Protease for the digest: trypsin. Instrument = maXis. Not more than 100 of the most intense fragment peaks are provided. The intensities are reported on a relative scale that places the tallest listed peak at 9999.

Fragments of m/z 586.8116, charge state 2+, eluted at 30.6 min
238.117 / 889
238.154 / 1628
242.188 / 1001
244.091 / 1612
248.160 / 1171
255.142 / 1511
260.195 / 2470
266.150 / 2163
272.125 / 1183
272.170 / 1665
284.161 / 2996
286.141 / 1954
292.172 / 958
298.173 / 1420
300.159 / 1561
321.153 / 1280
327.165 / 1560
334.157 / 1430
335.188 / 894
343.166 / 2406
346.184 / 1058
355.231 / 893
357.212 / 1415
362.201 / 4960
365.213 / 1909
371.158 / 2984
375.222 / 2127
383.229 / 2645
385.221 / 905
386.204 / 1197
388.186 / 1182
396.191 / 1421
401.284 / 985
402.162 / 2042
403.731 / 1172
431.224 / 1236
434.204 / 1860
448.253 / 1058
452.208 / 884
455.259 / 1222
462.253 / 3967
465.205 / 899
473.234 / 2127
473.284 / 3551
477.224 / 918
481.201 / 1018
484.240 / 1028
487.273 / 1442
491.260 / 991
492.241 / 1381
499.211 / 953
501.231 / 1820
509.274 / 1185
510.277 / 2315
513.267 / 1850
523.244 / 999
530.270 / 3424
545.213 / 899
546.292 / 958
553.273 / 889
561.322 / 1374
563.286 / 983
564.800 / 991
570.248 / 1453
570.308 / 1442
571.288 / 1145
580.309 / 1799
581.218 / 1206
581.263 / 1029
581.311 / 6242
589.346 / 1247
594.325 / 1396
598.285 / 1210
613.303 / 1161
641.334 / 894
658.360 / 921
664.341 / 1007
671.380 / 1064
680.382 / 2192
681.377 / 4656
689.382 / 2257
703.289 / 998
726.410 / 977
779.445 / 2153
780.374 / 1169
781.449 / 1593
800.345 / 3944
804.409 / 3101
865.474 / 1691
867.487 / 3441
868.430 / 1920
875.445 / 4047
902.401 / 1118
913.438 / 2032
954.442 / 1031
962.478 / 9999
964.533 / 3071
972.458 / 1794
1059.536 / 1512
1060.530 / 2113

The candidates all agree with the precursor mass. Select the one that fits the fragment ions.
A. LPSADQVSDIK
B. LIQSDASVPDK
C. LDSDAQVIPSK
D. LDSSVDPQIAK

Candidate A. Matches among the b and y ions: 13 for A, 3 for B, 2 for C and 3 for D.

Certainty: 99%
Peak labels: 260.195 [y2], 375.222 [y3], 462.253 [y4], 561.322 [y5], 689.382 [y6], 804.409 [y7], 875.445 [y8], 962.478 [y9], 1059.536 [y10], 530.270 [y10^2], 298.173 [b3], 484.240 [b5], 913.438 [b9], 242.188 [y2-18], 357.212 [y3-18], 671.380 [y6-18], 473.234 [y9-17^2], 371.158 [internal PSAD], 402.162 [internal SADQ], 499.211 [internal PSADQ], 598.285 [internal PSADQV]